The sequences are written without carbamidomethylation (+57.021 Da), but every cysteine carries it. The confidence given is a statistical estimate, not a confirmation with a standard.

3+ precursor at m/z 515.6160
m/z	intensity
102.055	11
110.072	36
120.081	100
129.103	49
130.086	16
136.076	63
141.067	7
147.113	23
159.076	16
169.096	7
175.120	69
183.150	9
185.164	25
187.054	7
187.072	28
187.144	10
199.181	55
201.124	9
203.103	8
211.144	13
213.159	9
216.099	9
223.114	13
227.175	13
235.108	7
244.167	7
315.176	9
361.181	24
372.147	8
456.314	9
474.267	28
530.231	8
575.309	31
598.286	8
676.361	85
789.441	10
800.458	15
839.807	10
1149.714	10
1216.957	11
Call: IISAGENAITTLADR
Reliability: near certain
Modified residues: none
Elemental formula: C65H113N19O24
Calculated mass: 1543.8206 Da
Bonds covered: 7 of 14
Observed mass: 1543.826 Da
Order taken from the database: S3-A8, A13-D14
Fragment assignments: 175.120 -> y1+, 361.181 -> y3+, 474.267 -> y4+, 575.309 -> y5+, 676.361 -> y6+, 789.441 -> y7+, 227.175 -> b2+, 199.181 -> a2+, 216.099 -> int SAG, 102.055 -> imm(E)

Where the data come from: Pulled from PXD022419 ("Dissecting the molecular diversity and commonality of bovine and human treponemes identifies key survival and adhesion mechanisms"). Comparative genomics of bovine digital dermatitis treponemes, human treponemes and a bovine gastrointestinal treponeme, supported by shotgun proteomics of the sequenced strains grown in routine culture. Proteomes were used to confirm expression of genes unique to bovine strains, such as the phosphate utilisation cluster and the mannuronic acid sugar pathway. Conditions of this sample: organism: Treponema pedis; material: cell pellet. Enzyme: trypsin. For these measurements the instrument was Q Exactive.